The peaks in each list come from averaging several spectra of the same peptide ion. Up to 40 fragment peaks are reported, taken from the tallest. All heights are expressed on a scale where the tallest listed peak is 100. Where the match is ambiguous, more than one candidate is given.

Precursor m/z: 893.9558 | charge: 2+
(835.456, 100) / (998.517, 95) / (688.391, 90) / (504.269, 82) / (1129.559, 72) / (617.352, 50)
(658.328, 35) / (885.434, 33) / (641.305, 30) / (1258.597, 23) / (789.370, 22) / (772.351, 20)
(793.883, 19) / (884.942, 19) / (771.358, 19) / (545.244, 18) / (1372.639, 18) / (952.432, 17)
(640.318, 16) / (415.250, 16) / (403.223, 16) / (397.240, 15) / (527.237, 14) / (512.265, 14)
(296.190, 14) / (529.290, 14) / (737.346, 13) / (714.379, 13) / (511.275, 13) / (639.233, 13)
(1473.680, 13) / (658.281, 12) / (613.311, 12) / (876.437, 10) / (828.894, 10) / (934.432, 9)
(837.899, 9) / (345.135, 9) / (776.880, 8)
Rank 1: LSLTNEMYFAITLDR
ID confidence: 0.99
Alternatives: none found
Elemental formula: C80H127N19O25S
Assigned peaks: b3-18 at 296.19, internal TNE at 345.14, b4-18 at 397.24, y3 at 403.22, b4 at 415.25, y4 at 504.27, b5-18 at 511.28, b5-17 at 512.27, b5 at 529.29, y5 at 617.35, b6-18 at 640.32, b6-17 at 641.31, b6 at 658.33, y6 at 688.39, y12(2+) at 737.35, b7-18 at 771.36, b7-17 at 772.35, b7 at 789.37, y13(2+) at 793.88, y14-17(2+) at 828.89, y7 at 835.46, prec-18(2+) at 884.94, prec-17(2+) at 885.43, b8 at 952.43, y8 at 998.52, y9 at 1129.56, y10 at 1258.60, y11 at 1372.64, y12 at 1473.68

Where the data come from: Species of origin: Zea mays. Fragmentation mode: CID.